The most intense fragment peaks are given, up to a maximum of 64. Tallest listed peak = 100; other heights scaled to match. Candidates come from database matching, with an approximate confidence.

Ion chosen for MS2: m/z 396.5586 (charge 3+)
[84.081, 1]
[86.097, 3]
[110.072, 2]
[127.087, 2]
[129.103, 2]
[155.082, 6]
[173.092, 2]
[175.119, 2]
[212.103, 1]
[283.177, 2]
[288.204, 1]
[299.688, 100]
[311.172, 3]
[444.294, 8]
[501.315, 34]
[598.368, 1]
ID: PGHQGIPGRVGL (confidence 90%)
Modifications: none
Molecular formula: C52H86N18O14
Error: -2.6 ppm
Matched intensity: 91%
Observed mass: 1186.654 Da
Interpreted peaks: 299.688 -> y6++ | 501.315 -> y5 | 444.294 -> y4 | 155.082 -> b2 | 86.097 -> L/I immonium | 127.087 -> a2 | 110.072 -> H immonium | 598.368 -> y6

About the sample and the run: Sample origin: Homo sapiens. Experimental condition: strain: HAP1; material: cultured cells; extract: HLA class I immunopeptides (W6/32 immunoprecipitation). Enzyme field: none; sample not digested. Instrument and fragmentation method: Q Exactive HF, HCD.